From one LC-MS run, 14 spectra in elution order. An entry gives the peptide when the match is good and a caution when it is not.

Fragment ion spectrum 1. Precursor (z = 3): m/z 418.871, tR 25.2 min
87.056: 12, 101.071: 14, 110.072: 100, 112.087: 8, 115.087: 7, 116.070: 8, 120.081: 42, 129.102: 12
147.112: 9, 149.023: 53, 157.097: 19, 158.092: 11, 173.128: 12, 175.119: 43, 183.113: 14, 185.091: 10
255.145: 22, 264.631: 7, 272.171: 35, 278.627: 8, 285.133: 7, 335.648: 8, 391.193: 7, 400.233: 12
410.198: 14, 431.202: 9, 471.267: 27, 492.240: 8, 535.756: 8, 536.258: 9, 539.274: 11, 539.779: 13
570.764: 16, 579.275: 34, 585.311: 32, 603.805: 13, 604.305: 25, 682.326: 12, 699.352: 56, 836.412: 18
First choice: PSSFHNNAQPR - almost certain, 99%
Molecular formula: C53H79N19O17
Protein: Bromodomain adjacent to zinc finger domain protein 1A (Baz1a, O88379)
Organism: Mus musculus
Order taken from the database: none
Assignments:
imm. N	87.06
imm. Q	101.07
imm. H	110.07
imm. R-NH3	112.09
imm. F	120.08
a2	157.10
y1-NH3	158.09
y1	175.12
b2	185.09
y2-NH3	255.15
y2	272.17
b5++	278.63
int(FH)	285.13
b6++	335.65
y3	400.23
y7-NH3++	410.20
y4	471.27
y8++	492.24
y9++	535.76
y9++ M+1	536.26
y10-NH3++	570.76
y10++	579.28
y5	585.31
y6-NH3	682.33
y6	699.35
y7	836.41

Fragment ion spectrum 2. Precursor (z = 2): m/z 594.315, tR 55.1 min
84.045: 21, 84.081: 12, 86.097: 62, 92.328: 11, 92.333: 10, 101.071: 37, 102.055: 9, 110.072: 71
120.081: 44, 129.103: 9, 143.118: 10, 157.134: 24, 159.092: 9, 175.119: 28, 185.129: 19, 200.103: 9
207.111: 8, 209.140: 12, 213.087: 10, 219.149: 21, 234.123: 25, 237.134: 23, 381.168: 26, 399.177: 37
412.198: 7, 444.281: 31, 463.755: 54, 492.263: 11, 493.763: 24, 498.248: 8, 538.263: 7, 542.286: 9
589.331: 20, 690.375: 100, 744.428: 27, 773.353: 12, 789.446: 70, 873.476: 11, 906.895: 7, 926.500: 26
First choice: NFHVTAETLR - almost certain, 99%
Molecular formula: C52H82N16O16
Order taken from the database: N1-F2, A6-L9
Assignments:
imm. E-H2O	84.05
imm. L/I	86.10
imm. E	102.06
imm. H	110.07
imm. F	120.08
y1	175.12
int(HV-CO)	209.14
a2	234.12
int(HV)	237.13
b3-H2O	381.17
b3	399.18
y8++	463.76
b4	498.25
y5	589.33
y6	690.38
y7	789.45
y8	926.50

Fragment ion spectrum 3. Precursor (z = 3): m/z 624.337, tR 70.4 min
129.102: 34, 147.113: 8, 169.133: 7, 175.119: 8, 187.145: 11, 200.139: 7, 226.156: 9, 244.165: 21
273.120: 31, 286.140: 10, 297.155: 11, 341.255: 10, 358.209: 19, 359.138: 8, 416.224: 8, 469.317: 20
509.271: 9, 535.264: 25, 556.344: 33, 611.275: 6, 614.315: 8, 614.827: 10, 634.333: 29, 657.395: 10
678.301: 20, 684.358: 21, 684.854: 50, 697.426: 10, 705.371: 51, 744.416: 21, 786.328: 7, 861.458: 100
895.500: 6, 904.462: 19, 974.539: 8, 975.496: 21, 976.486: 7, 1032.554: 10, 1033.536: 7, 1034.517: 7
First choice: LKVPC[Carbamidomethyl]TPVAC[Carbamidomethyl]STPAQLK with an M+1 precursor - highly likely, 90%
Molecular formula: C81H140N22O24S2
Protein: ATPase family AAA domain-containing protein 2 (Atad2, Q8CDM1)
Organism: Mus musculus
Order taken from the database: L1-V3, P4-V8, P13-L16
Assignments:
y1-H2O	129.10
y1	147.11
b3	341.26
y5	556.34
y6	657.40
y7	744.42
b8	895.50
y8	904.46
y9	975.50

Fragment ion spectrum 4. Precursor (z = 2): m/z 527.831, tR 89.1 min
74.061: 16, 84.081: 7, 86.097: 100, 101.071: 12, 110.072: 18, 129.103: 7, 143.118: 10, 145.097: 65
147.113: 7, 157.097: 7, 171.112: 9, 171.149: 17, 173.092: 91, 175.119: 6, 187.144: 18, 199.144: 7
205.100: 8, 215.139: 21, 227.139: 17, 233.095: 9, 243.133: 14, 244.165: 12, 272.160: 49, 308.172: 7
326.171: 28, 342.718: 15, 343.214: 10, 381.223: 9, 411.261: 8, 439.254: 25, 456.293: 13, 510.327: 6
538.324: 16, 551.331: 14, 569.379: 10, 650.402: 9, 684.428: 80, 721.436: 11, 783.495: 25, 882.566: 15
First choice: TAVVPLDLVK - more likely than not, 70% / something else - less likely, 30%
Assignments:
a1	74.06
imm. K-NH3	84.08
imm. L/I	86.10
y1-H2O	129.10
int(AV-CO)	143.12
a2	145.10
y1	147.11
int(AV)	171.11
int(VV-CO)	171.15
b2	173.09
int(VV)	199.14
a3	244.17
b3	272.16
int(PLD)	326.17
y6++	342.72
int(PLDL)	439.25
int(PLDLV)	538.32
y6	684.43
y7	783.50
y8	882.57

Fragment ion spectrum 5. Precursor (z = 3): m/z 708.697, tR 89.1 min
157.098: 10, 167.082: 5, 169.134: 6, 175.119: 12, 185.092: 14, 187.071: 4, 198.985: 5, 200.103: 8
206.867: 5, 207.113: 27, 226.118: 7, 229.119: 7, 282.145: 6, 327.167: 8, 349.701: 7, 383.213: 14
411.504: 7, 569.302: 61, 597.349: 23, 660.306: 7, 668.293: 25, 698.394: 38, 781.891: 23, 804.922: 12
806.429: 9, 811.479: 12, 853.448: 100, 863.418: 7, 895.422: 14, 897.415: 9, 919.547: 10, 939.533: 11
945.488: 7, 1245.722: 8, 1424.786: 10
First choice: SFPSPPSPSSDVQLTTLAHR - highly likely, 90%
Molecular formula: C93H146N26O31
Protein: Lipid droplet-regulating VLDL assembly factor AUP1 (Aup1, P70295)
Organism: Mus musculus
Order taken from the database: S1-F2, P3-S4, P6-V12, T16-L17, A18-H19
Assignments:
int(PS-CO)	157.10
int(PS-H2O)	167.08
y1	175.12
int(PS)	185.09
a2	207.11
int(PSP)	282.15
y6++	349.70
y3	383.21
y5	597.35
y6	698.39
y15++	804.92
y7	811.48
y16++	853.45
y8	939.53
y18++	945.49

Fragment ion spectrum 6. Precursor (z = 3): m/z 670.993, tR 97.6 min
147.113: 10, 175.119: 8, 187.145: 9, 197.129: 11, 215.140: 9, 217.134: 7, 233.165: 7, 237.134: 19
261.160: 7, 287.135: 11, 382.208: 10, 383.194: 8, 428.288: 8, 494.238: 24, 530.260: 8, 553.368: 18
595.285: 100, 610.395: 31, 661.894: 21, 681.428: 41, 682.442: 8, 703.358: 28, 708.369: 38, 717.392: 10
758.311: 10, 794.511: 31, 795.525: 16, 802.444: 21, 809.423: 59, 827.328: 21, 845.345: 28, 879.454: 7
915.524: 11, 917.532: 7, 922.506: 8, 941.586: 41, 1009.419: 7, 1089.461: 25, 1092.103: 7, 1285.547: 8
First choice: VHYENN[Deamidated]SPFLTITSMTR - about even, 55% / VHYEN[Deamidated]NSPFLTITSMTR - about even, 40%
Protein: Dolichyl-diphosphooligosaccharide--protein glycosyltransferase subunit 1 (Rpn1, Q91YQ5)
Organism: Mus musculus
Assignments under the best match:
y1	175.12
int(LT-CO)	187.15
int(LT-H2O)	197.13
int(LT)	215.14
int(FL-CO)	233.17
b2	237.13
int(FL)	261.16
y4	494.24
y5	595.29
y6	708.37
b6	758.31
y7	809.42
b7-H2O	827.33
b7	845.35
y8	922.51
b9	1089.46

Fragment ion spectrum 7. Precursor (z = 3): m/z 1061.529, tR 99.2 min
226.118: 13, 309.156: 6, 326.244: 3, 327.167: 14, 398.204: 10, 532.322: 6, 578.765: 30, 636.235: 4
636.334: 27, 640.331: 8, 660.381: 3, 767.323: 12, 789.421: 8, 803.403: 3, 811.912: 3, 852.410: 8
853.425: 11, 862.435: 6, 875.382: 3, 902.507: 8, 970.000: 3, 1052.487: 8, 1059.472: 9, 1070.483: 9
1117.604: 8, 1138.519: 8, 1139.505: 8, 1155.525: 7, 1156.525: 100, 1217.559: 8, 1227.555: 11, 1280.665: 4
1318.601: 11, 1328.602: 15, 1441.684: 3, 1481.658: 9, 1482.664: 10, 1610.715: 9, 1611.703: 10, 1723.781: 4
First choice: PAHILQEISGAYSATTTITAPPSGGQQN[Deamidated]GGEK - more likely than not, 75% / something else - less likely, 25%
Assignments:
b5	532.32
y12++	578.77
b6	660.38
b7	789.42
b16-H2O++	811.91
b17-H2O++	862.44
y9	875.38
b8	902.51
b19-NH3++	970.00
y11	1059.47
b11	1117.60
y12-H2O	1138.52
y12-NH3	1139.51
y12	1156.53
y13	1227.56
b12	1280.67
y14	1328.60
y15	1441.68

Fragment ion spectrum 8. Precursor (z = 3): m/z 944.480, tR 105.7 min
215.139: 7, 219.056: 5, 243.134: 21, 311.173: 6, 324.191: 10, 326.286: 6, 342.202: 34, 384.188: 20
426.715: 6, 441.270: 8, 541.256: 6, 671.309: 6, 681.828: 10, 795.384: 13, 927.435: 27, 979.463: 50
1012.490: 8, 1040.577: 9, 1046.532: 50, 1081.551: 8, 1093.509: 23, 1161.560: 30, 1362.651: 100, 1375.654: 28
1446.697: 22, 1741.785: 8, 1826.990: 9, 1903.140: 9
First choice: ELVVPVAGSC[Carbamidomethyl]VANAVPTANPSPSLYC[Carbamidomethyl]R with an M+3 precursor - highly likely, 90%
Molecular formula: C122H198N34O39S2
Protein: Ephrin type-B receptor 4 (Ephb4, P54761)
Organism: Mus musculus
Order taken from the database: E1-L2, P5-V15, P16-A18, P20-S21, P22-R27
Assignments:
a2	215.14
b2	243.13
b3-H2O	324.19
b3	342.20
int(PTAN)	384.19
b4	441.27
y12++	681.83
y6	795.38
y8	979.46
y9	1093.51
y12	1362.65

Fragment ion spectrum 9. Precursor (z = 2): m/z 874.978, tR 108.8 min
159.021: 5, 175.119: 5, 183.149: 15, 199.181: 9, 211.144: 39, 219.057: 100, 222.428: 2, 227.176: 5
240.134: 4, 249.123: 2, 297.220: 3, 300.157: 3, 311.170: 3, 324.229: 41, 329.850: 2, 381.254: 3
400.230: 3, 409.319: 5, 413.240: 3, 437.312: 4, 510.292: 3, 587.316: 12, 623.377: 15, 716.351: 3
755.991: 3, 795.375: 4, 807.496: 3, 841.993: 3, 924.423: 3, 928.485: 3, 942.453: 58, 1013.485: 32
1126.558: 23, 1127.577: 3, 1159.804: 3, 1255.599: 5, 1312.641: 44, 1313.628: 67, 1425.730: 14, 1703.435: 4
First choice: PLLIGELAPEEPSLDR - almost certain, 99%
Molecular formula: C78H129N19O26
Protein: Acyl-CoA 6-desaturase (Fads2, Q9Z0R9)
Organism: Mus musculus
Order taken from the database: P1-L2, G5-E6, P9-E10, P12-D15
Assignments:
y1	175.12
a2	183.15
int(LL-CO)	199.18
b2	211.14
int(LL)	227.18
int(IGE)	300.16
b3	324.23
a4	409.32
int(LIGE)	413.24
b4	437.31
y5	587.32
b6	623.38
y6	716.35
b8	807.50
y8	942.45
y9	1013.49
y12	1312.64
y13	1425.73

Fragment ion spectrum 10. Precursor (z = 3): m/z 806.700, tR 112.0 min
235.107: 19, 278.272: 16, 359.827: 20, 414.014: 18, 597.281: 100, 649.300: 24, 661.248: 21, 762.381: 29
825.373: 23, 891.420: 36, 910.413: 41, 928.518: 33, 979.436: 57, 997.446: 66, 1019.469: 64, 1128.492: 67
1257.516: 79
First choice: C[Pyro-carbamidomethyl]RPSLPSESMEAAQELENQMK - less likely, 35% / something else - more likely than not, 65%
Assignments:
b5	597.28
y5	649.30
int(PSESME)	661.25
y6	762.38
y7	891.42
b8	910.41
b9-H2O	979.44
b9	997.45
y8	1019.47
b10	1128.49
b11	1257.52

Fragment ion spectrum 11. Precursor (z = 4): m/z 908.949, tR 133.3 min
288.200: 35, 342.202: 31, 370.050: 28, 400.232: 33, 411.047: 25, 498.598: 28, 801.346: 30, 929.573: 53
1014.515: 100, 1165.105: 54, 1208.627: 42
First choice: DLINEAC[Carbamidomethyl]WDVSSGGVNLQSMDSSHVSLVQLTLR with an M+2 precursor - about even, 55% / something else - about even, 45%
Assignments:
y2	288.20
b3	342.20
y8	929.57
y18++	1014.52

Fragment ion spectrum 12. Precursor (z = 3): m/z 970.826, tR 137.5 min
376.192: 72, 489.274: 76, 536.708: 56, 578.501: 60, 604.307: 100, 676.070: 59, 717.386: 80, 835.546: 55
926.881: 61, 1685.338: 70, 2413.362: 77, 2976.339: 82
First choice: NVNLQIPEHSDFPRFPEATDLIGGSR with an M+1 precursor - about even, 55% / something else - about even, 45%
Assignments:
y4	376.19
y5	489.27
y7	717.39

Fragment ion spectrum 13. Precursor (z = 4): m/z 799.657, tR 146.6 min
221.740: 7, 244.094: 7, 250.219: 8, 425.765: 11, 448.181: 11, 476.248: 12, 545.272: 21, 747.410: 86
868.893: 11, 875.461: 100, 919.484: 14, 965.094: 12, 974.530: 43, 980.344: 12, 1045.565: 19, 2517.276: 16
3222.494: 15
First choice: SAFGISIASIGDINQDGFQDIAVGAPFEGLGK with an M+1 precursor - about even, 50% / something else - about even, 50%
Assignments:
int(QD)	244.09
int(QDGF)	448.18
b5	476.25
b6-H2O	545.27
b8	747.41
y9	875.46
y10	974.53
y11	1045.57

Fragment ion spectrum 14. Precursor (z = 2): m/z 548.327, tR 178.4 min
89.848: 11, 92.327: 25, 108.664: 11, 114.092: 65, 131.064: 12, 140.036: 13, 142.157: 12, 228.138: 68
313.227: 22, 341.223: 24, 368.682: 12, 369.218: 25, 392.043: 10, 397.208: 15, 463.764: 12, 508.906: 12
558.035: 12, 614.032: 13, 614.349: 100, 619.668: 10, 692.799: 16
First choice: LNLTGRAPPR with an M+1 precursor - less likely, 30% / something else - more likely than not, 70%
Assignments:
b2	228.14
a3	313.23
b3	341.22
y3	369.22

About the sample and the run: The sample was taken from Mus musculus. Sample details: strain: 4T1; tumor type: breast cancer; extract: membrane-enriched fraction. The enzyme used for digestion was trypsin. Acquired on Q Exactive with HCD.